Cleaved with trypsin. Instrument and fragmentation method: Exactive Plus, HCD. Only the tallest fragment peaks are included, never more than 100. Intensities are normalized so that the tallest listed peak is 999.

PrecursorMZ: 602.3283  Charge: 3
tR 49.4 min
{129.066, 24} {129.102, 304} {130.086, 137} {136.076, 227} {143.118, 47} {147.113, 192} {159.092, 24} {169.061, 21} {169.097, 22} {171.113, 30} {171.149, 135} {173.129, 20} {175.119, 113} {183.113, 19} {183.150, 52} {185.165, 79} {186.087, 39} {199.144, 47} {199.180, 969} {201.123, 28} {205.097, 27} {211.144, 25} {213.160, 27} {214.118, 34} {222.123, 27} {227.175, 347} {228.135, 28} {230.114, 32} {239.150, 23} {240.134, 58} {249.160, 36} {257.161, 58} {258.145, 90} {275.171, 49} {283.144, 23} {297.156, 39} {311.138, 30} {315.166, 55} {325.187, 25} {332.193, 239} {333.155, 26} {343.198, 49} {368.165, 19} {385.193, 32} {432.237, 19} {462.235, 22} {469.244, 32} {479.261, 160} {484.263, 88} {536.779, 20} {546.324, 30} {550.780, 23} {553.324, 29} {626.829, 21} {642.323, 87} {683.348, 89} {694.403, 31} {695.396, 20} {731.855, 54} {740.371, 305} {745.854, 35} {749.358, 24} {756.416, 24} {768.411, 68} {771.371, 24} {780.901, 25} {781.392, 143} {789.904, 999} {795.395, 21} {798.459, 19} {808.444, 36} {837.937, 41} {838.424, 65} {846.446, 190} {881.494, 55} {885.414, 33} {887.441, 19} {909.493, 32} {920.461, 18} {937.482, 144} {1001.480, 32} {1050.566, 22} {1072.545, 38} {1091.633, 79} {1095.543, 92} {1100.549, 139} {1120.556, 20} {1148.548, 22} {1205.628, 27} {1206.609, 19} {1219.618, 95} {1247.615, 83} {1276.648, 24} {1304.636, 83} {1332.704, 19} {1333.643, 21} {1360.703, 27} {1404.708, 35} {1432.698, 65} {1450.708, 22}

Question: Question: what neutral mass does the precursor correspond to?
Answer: A neutral mass of 1803.963 Da follows from (m/z − 1.00728) × 3.

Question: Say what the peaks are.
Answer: 129.102 (y1-H2O), 130.086 (y1-NH3), 136.076 (Imm-Y), 147.113 (y1), 183.150 (int. PL-CO), 185.165 (int. IV-CO), 186.087 (int. GQ), 199.180 (a2), 205.097 (int. FG), 211.144 (int. PL), 213.160 (int. IV), 214.118 (int. VN), 227.175 (b2), 228.135 (int. LN), 240.134 (y4++), 257.161 (y2-H2O), 258.145 (y2-NH3), 275.171 (y2), 283.144 (int. YF-CO), 311.138 (int. YF), 315.166 (y3-NH3), 325.187 (int. PLN), 332.193 (y3), 333.155 (int. FGQ), 385.193 (int. NNR), 462.235 (y4-NH3), 479.261 (y4), 484.263 (int. VNNR), 642.323 (y5), 683.348 (y11++), 731.855 (y12-NH3++), 740.371 (y12++), 771.371 (y6), 780.901 (y13-H2O++), 781.392 (y13-NH3++), 789.904 (y13++), 837.937 (y14-NH3++), 846.446 (y14++), 885.414 (y7), 1095.543 (y9)

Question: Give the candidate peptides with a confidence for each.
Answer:
  IIVNNRPLNEYFGQK (99%)

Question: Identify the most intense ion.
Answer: Peak at m/z 789.904, assigned y13++: the last 13 residues (VNNRPLNEYFGQK), charge 2+.

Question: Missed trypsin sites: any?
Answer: It has none.

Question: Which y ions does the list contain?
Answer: y1, y2, y3, y4, y5, y6, y7, y9, y11, y12, y13 and y14.